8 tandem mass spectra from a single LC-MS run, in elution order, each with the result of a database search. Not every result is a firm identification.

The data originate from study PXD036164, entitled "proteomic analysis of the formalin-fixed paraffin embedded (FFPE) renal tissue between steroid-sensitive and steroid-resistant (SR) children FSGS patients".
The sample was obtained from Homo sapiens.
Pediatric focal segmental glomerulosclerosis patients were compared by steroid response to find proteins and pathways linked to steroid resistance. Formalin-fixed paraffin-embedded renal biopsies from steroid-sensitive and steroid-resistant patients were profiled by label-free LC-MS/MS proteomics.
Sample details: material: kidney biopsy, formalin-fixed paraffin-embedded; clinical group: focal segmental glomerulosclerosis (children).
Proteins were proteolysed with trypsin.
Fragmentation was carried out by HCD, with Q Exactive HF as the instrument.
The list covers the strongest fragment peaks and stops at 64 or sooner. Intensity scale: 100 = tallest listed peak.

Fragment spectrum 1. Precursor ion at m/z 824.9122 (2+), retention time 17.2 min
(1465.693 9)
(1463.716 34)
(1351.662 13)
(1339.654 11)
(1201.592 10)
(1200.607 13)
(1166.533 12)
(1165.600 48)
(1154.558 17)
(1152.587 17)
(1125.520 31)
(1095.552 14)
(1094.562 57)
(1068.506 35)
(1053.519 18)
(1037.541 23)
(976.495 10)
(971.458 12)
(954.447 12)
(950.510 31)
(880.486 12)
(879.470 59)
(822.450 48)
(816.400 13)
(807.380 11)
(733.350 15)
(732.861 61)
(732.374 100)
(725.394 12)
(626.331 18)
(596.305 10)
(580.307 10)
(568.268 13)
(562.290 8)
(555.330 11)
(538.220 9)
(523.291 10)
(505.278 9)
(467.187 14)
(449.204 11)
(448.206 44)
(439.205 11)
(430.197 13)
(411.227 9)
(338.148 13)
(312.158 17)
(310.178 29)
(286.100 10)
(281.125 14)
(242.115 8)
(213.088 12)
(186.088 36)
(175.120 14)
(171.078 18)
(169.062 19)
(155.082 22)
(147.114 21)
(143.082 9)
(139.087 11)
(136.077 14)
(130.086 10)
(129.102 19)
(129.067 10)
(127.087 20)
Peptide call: GQPDVVVK(+14.02)EDEEYK [possible]; or GQPDVVVKE(+14.02)DEEYK [unlikely]; or GQPDVVVKED(+14.02)EEYK [unlikely]
Localization is not certain.
Annotation (best match):
(1465.693 9) = unassigned
(1463.716 34) = unassigned
(1351.662 13) = unassigned
(1339.654 11) = b12
(1201.592 10) = unassigned
(1200.607 13) = unassigned
(1166.533 12) = unassigned
(1165.600 48) = unassigned
(1154.558 17) = unassigned
(1152.587 17) = y9
(1125.520 31) = unassigned
(1095.552 14) = unassigned
(1094.562 57) = unassigned
(1068.506 35) = unassigned
(1053.519 18) = y8
(1037.541 23) = unassigned
(976.495 10) = unassigned
(971.458 12) = unassigned
(954.447 12) = y7
(950.510 31) = unassigned
(880.486 12) = unassigned
(879.470 59) = unassigned
(822.450 48) = unassigned
(816.400 13) = precursor-NH3^2
(807.380 11) = unassigned
(733.350 15) = unassigned
(732.861 61) = unassigned
(732.374 100) = y12^2
(725.394 12) = unassigned
(626.331 18) = y10^2
(596.305 10) = b6
(580.307 10) = unassigned
(568.268 13) = y4
(562.290 8) = unassigned
(555.330 11) = unassigned
(538.220 9) = unassigned
(523.291 10) = unassigned
(505.278 9) = unassigned
(467.187 14) = unassigned
(449.204 11) = unassigned
(448.206 44) = unassigned
(439.205 11) = unassigned
(430.197 13) = unassigned
(411.227 9) = PDVV internal
(338.148 13) = unassigned
(312.158 17) = PDV internal
(310.178 29) = y2
(286.100 10) = unassigned
(281.125 14) = unassigned
(242.115 8) = unassigned
(213.088 12) = unassigned
(186.088 36) = b2
(175.120 14) = unassigned
(171.078 18) = unassigned
(169.062 19) = b2-NH3
(155.082 22) = unassigned
(147.114 21) = y1
(143.082 9) = unassigned
(139.087 11) = unassigned
(136.077 14) = immonium Y
(130.086 10) = y1-NH3
(129.102 19) = y1-H2O
(129.067 10) = unassigned
(127.087 20) = unassigned

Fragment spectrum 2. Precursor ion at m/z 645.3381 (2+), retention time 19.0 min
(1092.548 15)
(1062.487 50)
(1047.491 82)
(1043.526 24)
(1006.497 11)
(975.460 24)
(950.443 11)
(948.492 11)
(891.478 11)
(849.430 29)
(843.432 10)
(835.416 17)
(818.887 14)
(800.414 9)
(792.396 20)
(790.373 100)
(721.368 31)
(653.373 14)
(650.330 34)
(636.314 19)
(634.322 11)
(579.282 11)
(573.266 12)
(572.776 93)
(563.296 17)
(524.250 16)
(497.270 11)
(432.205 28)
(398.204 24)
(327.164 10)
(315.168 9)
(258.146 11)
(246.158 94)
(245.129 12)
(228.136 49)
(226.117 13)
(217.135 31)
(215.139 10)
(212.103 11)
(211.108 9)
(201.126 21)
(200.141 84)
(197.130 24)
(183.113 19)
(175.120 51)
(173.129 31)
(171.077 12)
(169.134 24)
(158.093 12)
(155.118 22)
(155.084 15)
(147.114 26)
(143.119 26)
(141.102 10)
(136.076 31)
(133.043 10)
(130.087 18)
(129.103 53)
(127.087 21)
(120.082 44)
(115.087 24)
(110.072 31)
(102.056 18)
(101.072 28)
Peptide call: ISQPARGFC(+57.02)PR at M+1 [possible]; or KEGGGERLSEAR at M+1 [unlikely]
More than one sequence is compatible with the scan.
Annotation (best match):
(1092.548 15) = unassigned
(1062.487 50) = unassigned
(1047.491 82) = unassigned
(1043.526 24) = unassigned
(1006.497 11) = unassigned
(975.460 24) = unassigned
(950.443 11) = unassigned
(948.492 11) = unassigned
(891.478 11) = unassigned
(849.430 29) = unassigned
(843.432 10) = unassigned
(835.416 17) = unassigned
(818.887 14) = unassigned
(800.414 9) = unassigned
(792.396 20) = y6
(790.373 100) = unassigned
(721.368 31) = unassigned
(653.373 14) = b6
(650.330 34) = unassigned
(636.314 19) = precursor-NH3^2
(634.322 11) = unassigned
(579.282 11) = y4
(573.266 12) = unassigned
(572.776 93) = unassigned
(563.296 17) = unassigned
(524.250 16) = unassigned
(497.270 11) = b5
(432.205 28) = y3
(398.204 24) = unassigned
(327.164 10) = unassigned
(315.168 9) = unassigned
(258.146 11) = unassigned
(246.158 94) = unassigned
(245.129 12) = unassigned
(228.136 49) = unassigned
(226.117 13) = unassigned
(217.135 31) = unassigned
(215.139 10) = unassigned
(212.103 11) = unassigned
(211.108 9) = unassigned
(201.126 21) = b2
(200.141 84) = unassigned
(197.130 24) = unassigned
(183.113 19) = b2-H2O
(175.120 51) = y1
(173.129 31) = a2
(171.077 12) = unassigned
(169.134 24) = unassigned
(158.093 12) = y1-NH3
(155.118 22) = unassigned
(155.084 15) = unassigned
(147.114 26) = unassigned
(143.119 26) = unassigned
(141.102 10) = unassigned
(136.076 31) = unassigned
(133.043 10) = immonium C(cam)
(130.087 18) = unassigned
(129.103 53) = unassigned
(127.087 21) = unassigned
(120.082 44) = immonium F
(115.087 24) = unassigned
(110.072 31) = unassigned
(102.056 18) = unassigned
(101.072 28) = immonium Q

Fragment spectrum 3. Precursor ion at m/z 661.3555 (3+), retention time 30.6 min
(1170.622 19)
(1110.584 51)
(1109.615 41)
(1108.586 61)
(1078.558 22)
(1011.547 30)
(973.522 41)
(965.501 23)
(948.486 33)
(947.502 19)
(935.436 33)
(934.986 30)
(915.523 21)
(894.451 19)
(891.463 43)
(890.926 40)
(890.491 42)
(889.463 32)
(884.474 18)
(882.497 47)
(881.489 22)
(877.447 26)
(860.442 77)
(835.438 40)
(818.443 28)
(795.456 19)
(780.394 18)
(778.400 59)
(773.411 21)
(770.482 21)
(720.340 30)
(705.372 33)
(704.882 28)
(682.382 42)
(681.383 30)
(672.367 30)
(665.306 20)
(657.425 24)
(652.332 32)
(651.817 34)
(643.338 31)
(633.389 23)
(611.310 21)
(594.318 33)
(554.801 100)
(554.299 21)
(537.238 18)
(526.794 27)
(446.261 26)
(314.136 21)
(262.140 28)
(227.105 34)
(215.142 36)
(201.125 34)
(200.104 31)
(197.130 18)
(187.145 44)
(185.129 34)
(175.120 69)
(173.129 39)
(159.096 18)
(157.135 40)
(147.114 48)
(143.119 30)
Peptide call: IAQNFGLQHLSSGH(+57.02)FLR [likely]
Annotation:
(1170.622 19) = unassigned
(1110.584 51) = y9
(1109.615 41) = unassigned
(1108.586 61) = unassigned
(1078.558 22) = unassigned
(1011.547 30) = unassigned
(973.522 41) = y8
(965.501 23) = unassigned
(948.486 33) = unassigned
(947.502 19) = unassigned
(935.436 33) = unassigned
(934.986 30) = y16^2
(915.523 21) = unassigned
(894.451 19) = unassigned
(891.463 43) = unassigned
(890.926 40) = unassigned
(890.491 42) = unassigned
(889.463 32) = unassigned
(884.474 18) = unassigned
(882.497 47) = unassigned
(881.489 22) = unassigned
(877.447 26) = unassigned
(860.442 77) = y7
(835.438 40) = y14^2
(818.443 28) = unassigned
(795.456 19) = unassigned
(780.394 18) = unassigned
(778.400 59) = y13^2
(773.411 21) = y6
(770.482 21) = unassigned
(720.340 30) = unassigned
(705.372 33) = unassigned
(704.882 28) = y12^2
(682.382 42) = unassigned
(681.383 30) = unassigned
(672.367 30) = unassigned
(665.306 20) = unassigned
(657.425 24) = unassigned
(652.332 32) = unassigned
(651.817 34) = unassigned
(643.338 31) = unassigned
(633.389 23) = unassigned
(611.310 21) = y10-NH3^2
(594.318 33) = unassigned
(554.801 100) = unassigned
(554.299 21) = unassigned
(537.238 18) = unassigned
(526.794 27) = unassigned
(446.261 26) = unassigned
(314.136 21) = unassigned
(262.140 28) = unassigned
(227.105 34) = unassigned
(215.142 36) = unassigned
(201.125 34) = unassigned
(200.104 31) = unassigned
(197.130 18) = unassigned
(187.145 44) = unassigned
(185.129 34) = b2
(175.120 69) = y1
(173.129 39) = unassigned
(159.096 18) = unassigned
(157.135 40) = a2
(147.114 48) = unassigned
(143.119 30) = unassigned

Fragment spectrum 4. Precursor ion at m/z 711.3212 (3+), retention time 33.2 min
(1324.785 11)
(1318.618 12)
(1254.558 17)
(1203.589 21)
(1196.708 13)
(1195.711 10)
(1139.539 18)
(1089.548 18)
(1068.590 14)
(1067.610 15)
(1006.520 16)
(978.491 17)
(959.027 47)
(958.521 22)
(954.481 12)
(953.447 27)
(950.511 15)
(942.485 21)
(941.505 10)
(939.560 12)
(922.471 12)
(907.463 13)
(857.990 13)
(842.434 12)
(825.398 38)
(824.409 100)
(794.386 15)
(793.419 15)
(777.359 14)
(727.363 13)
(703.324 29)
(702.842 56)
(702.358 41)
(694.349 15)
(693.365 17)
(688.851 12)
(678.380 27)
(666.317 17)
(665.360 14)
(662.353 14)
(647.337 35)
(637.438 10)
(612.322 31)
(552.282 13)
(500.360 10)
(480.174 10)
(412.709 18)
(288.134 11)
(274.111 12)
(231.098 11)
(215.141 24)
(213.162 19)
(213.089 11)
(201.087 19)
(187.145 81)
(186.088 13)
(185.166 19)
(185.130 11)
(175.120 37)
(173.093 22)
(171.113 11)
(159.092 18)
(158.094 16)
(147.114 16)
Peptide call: GDTEGTFGLDWEPDSGH(+57.02)VR [unlikely]
Annotation:
(1324.785 11) = unassigned
(1318.618 12) = unassigned
(1254.558 17) = y10
(1203.589 21) = unassigned
(1196.708 13) = unassigned
(1195.711 10) = unassigned
(1139.539 18) = y9
(1089.548 18) = unassigned
(1068.590 14) = unassigned
(1067.610 15) = unassigned
(1006.520 16) = unassigned
(978.491 17) = unassigned
(959.027 47) = unassigned
(958.521 22) = unassigned
(954.481 12) = unassigned
(953.447 27) = y8
(950.511 15) = unassigned
(942.485 21) = unassigned
(941.505 10) = unassigned
(939.560 12) = unassigned
(922.471 12) = unassigned
(907.463 13) = unassigned
(857.990 13) = unassigned
(842.434 12) = unassigned
(825.398 38) = unassigned
(824.409 100) = y7
(794.386 15) = unassigned
(793.419 15) = unassigned
(777.359 14) = y13-H2O^2
(727.363 13) = y6
(703.324 29) = unassigned
(702.842 56) = unassigned
(702.358 41) = unassigned
(694.349 15) = unassigned
(693.365 17) = unassigned
(688.851 12) = unassigned
(678.380 27) = unassigned
(666.317 17) = unassigned
(665.360 14) = unassigned
(662.353 14) = unassigned
(647.337 35) = unassigned
(637.438 10) = unassigned
(612.322 31) = y5
(552.282 13) = unassigned
(500.360 10) = unassigned
(480.174 10) = unassigned
(412.709 18) = y7^2
(288.134 11) = unassigned
(274.111 12) = unassigned
(231.098 11) = unassigned
(215.141 24) = unassigned
(213.162 19) = unassigned
(213.089 11) = unassigned
(201.087 19) = unassigned
(187.145 81) = unassigned
(186.088 13) = unassigned
(185.166 19) = unassigned
(185.130 11) = unassigned
(175.120 37) = y1
(173.093 22) = unassigned
(171.113 11) = unassigned
(159.092 18) = immonium W
(158.094 16) = y1-NH3
(147.114 16) = unassigned

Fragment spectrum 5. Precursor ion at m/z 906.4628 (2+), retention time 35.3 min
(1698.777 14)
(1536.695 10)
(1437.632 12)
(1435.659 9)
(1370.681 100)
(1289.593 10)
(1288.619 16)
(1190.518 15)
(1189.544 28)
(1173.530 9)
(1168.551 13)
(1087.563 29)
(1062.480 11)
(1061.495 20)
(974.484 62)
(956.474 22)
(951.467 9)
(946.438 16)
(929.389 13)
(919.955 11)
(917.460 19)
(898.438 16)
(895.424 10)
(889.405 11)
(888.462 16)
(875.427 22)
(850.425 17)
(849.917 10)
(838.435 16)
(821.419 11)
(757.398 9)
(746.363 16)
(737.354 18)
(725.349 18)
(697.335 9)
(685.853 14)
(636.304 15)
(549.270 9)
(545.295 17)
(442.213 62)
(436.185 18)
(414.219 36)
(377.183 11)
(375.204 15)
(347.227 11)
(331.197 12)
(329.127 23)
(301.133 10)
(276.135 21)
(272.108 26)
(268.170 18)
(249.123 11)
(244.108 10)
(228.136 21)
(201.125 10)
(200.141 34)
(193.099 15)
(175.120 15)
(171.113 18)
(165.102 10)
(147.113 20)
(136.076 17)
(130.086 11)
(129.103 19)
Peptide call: (+57.02)-VGPMPWLGPQTDESIK [unlikely]
Annotation:
(1698.777 14) = unassigned
(1536.695 10) = unassigned
(1437.632 12) = unassigned
(1435.659 9) = unassigned
(1370.681 100) = y12
(1289.593 10) = unassigned
(1288.619 16) = unassigned
(1190.518 15) = unassigned
(1189.544 28) = unassigned
(1173.530 9) = unassigned
(1168.551 13) = unassigned
(1087.563 29) = y10
(1062.480 11) = unassigned
(1061.495 20) = unassigned
(974.484 62) = y9
(956.474 22) = y9-H2O
(951.467 9) = unassigned
(946.438 16) = unassigned
(929.389 13) = unassigned
(919.955 11) = unassigned
(917.460 19) = y8
(898.438 16) = unassigned
(895.424 10) = unassigned
(889.405 11) = unassigned
(888.462 16) = unassigned
(875.427 22) = unassigned
(850.425 17) = unassigned
(849.917 10) = unassigned
(838.435 16) = b7
(821.419 11) = unassigned
(757.398 9) = unassigned
(746.363 16) = unassigned
(737.354 18) = unassigned
(725.349 18) = b6
(697.335 9) = unassigned
(685.853 14) = y12^2
(636.304 15) = unassigned
(549.270 9) = unassigned
(545.295 17) = unassigned
(442.213 62) = b4
(436.185 18) = unassigned
(414.219 36) = a4
(377.183 11) = unassigned
(375.204 15) = unassigned
(347.227 11) = y3
(331.197 12) = unassigned
(329.127 23) = unassigned
(301.133 10) = unassigned
(276.135 21) = unassigned
(272.108 26) = unassigned
(268.170 18) = unassigned
(249.123 11) = unassigned
(244.108 10) = unassigned
(228.136 21) = unassigned
(201.125 10) = unassigned
(200.141 34) = unassigned
(193.099 15) = unassigned
(175.120 15) = unassigned
(171.113 18) = unassigned
(165.102 10) = unassigned
(147.113 20) = y1
(136.076 17) = unassigned
(130.086 11) = y1-NH3
(129.103 19) = a1

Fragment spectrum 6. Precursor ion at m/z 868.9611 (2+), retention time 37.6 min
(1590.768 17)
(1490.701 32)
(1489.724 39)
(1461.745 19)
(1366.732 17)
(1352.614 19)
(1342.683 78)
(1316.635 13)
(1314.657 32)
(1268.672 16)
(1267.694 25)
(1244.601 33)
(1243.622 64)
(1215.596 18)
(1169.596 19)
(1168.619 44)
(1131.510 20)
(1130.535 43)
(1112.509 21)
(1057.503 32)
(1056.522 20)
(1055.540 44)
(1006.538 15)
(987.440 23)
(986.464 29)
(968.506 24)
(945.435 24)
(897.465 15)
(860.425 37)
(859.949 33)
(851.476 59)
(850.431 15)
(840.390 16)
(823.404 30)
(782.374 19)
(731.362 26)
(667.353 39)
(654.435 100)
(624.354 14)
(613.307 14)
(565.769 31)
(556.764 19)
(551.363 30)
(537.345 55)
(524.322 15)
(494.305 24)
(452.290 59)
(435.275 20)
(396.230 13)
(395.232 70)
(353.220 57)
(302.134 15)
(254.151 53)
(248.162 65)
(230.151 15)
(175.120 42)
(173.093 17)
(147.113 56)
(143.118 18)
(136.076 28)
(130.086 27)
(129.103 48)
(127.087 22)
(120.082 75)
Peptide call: (+27.99)-VFEGNRPTNSIVFTK [likely]
Annotation:
(1590.768 17) = b14
(1490.701 32) = unassigned
(1489.724 39) = b13
(1461.745 19) = unassigned
(1366.732 17) = unassigned
(1352.614 19) = unassigned
(1342.683 78) = b12
(1316.635 13) = unassigned
(1314.657 32) = unassigned
(1268.672 16) = unassigned
(1267.694 25) = unassigned
(1244.601 33) = unassigned
(1243.622 64) = b11
(1215.596 18) = unassigned
(1169.596 19) = unassigned
(1168.619 44) = unassigned
(1131.510 20) = unassigned
(1130.535 43) = b10
(1112.509 21) = b10-H2O
(1057.503 32) = unassigned
(1056.522 20) = unassigned
(1055.540 44) = unassigned
(1006.538 15) = y9
(987.440 23) = unassigned
(986.464 29) = unassigned
(968.506 24) = unassigned
(945.435 24) = unassigned
(897.465 15) = unassigned
(860.425 37) = precursor-NH3^2
(859.949 33) = precursor-H2O^2
(851.476 59) = unassigned
(850.431 15) = unassigned
(840.390 16) = unassigned
(823.404 30) = unassigned
(782.374 19) = unassigned
(731.362 26) = b6
(667.353 39) = y12^2
(654.435 100) = unassigned
(624.354 14) = unassigned
(613.307 14) = b11-H2O^2
(565.769 31) = b10^2
(556.764 19) = b10-H2O^2
(551.363 30) = unassigned
(537.345 55) = unassigned
(524.322 15) = unassigned
(494.305 24) = y4
(452.290 59) = unassigned
(435.275 20) = unassigned
(396.230 13) = unassigned
(395.232 70) = y3
(353.220 57) = unassigned
(302.134 15) = unassigned
(254.151 53) = unassigned
(248.162 65) = y2
(230.151 15) = y2-H2O
(175.120 42) = unassigned
(173.093 17) = unassigned
(147.113 56) = y1
(143.118 18) = unassigned
(136.076 28) = unassigned
(130.086 27) = y1-NH3
(129.103 48) = y1-H2O
(127.087 22) = unassigned
(120.082 75) = immonium F

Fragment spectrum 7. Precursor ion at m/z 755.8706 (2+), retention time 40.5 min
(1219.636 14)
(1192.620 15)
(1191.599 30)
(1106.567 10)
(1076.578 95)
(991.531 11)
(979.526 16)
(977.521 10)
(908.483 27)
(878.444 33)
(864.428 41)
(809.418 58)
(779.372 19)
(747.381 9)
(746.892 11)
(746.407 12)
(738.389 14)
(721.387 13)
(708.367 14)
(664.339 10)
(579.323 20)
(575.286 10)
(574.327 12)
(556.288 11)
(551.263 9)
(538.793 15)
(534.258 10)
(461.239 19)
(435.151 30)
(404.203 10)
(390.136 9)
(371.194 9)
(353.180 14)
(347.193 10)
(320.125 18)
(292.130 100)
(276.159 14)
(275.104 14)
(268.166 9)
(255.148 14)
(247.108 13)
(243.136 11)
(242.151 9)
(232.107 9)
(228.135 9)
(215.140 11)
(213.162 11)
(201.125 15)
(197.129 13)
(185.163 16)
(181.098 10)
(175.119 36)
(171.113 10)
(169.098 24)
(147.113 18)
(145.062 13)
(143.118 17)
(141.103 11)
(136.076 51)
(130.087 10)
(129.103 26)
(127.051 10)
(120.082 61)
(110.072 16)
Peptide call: (+57.02)-DFDPAVTEYIQR [likely]; or D(+57.02)FDPAVTEYIQR [unlikely]
Localization is not certain.
Annotation (best match):
(1219.636 14) = unassigned
(1192.620 15) = unassigned
(1191.599 30) = y10
(1106.567 10) = unassigned
(1076.578 95) = y9
(991.531 11) = unassigned
(979.526 16) = y8
(977.521 10) = unassigned
(908.483 27) = y7
(878.444 33) = unassigned
(864.428 41) = unassigned
(809.418 58) = y6
(779.372 19) = unassigned
(747.381 9) = unassigned
(746.892 11) = unassigned
(746.407 12) = unassigned
(738.389 14) = unassigned
(721.387 13) = unassigned
(708.367 14) = y5
(664.339 10) = unassigned
(579.323 20) = y4
(575.286 10) = unassigned
(574.327 12) = unassigned
(556.288 11) = unassigned
(551.263 9) = unassigned
(538.793 15) = y9^2
(534.258 10) = EYIQ internal
(461.239 19) = unassigned
(435.151 30) = b3
(404.203 10) = unassigned
(390.136 9) = unassigned
(371.194 9) = unassigned
(353.180 14) = unassigned
(347.193 10) = unassigned
(320.125 18) = b2
(292.130 100) = a2
(276.159 14) = unassigned
(275.104 14) = unassigned
(268.166 9) = PAV internal
(255.148 14) = unassigned
(247.108 13) = unassigned
(243.136 11) = unassigned
(242.151 9) = IQ internal
(232.107 9) = unassigned
(228.135 9) = unassigned
(215.140 11) = unassigned
(213.162 11) = unassigned
(201.125 15) = VT internal
(197.129 13) = unassigned
(185.163 16) = unassigned
(181.098 10) = unassigned
(175.119 36) = y1
(171.113 10) = AV internal
(169.098 24) = PA internal
(147.113 18) = unassigned
(145.062 13) = a1
(143.118 17) = AV-CO internal
(141.103 11) = PA-CO internal
(136.076 51) = immonium Y
(130.087 10) = unassigned
(129.103 26) = unassigned
(127.051 10) = unassigned
(120.082 61) = immonium F
(110.072 16) = unassigned

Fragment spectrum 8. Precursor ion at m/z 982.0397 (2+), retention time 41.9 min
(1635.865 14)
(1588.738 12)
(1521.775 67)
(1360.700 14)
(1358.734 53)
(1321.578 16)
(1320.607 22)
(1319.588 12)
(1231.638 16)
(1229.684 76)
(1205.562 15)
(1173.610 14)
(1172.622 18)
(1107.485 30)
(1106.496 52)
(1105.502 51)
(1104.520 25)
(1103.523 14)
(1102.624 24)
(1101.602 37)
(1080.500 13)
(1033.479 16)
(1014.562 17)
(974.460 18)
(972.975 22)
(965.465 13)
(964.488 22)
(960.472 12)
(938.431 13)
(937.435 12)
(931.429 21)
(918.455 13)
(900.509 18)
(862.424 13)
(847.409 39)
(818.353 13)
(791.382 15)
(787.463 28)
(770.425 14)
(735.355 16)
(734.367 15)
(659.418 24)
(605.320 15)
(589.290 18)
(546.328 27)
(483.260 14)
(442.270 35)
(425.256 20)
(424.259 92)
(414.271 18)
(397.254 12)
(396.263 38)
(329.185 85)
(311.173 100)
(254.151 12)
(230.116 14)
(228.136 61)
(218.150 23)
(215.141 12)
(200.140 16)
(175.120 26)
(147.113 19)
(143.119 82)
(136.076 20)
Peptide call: (+57.02)-IGTIYEGASNIQLNTIAK [likely]
Annotation:
(1635.865 14) = unassigned
(1588.738 12) = unassigned
(1521.775 67) = y14
(1360.700 14) = unassigned
(1358.734 53) = y13
(1321.578 16) = unassigned
(1320.607 22) = unassigned
(1319.588 12) = unassigned
(1231.638 16) = unassigned
(1229.684 76) = y12
(1205.562 15) = unassigned
(1173.610 14) = unassigned
(1172.622 18) = unassigned
(1107.485 30) = unassigned
(1106.496 52) = unassigned
(1105.502 51) = unassigned
(1104.520 25) = unassigned
(1103.523 14) = unassigned
(1102.624 24) = unassigned
(1101.602 37) = unassigned
(1080.500 13) = unassigned
(1033.479 16) = unassigned
(1014.562 17) = unassigned
(974.460 18) = unassigned
(972.975 22) = unassigned
(965.465 13) = unassigned
(964.488 22) = unassigned
(960.472 12) = unassigned
(938.431 13) = unassigned
(937.435 12) = unassigned
(931.429 21) = unassigned
(918.455 13) = unassigned
(900.509 18) = unassigned
(862.424 13) = b8
(847.409 39) = unassigned
(818.353 13) = unassigned
(791.382 15) = b7
(787.463 28) = y7
(770.425 14) = y7-NH3
(735.355 16) = unassigned
(734.367 15) = b6
(659.418 24) = y6
(605.320 15) = b5
(589.290 18) = unassigned
(546.328 27) = y5
(483.260 14) = unassigned
(442.270 35) = b4
(425.256 20) = unassigned
(424.259 92) = b4-H2O
(414.271 18) = y4-H2O
(397.254 12) = unassigned
(396.263 38) = unassigned
(329.185 85) = b3
(311.173 100) = b3-H2O
(254.151 12) = unassigned
(230.116 14) = unassigned
(228.136 61) = b2
(218.150 23) = y2
(215.141 12) = TI internal
(200.140 16) = a2
(175.120 26) = unassigned
(147.113 19) = y1
(143.119 82) = a1
(136.076 20) = immonium Y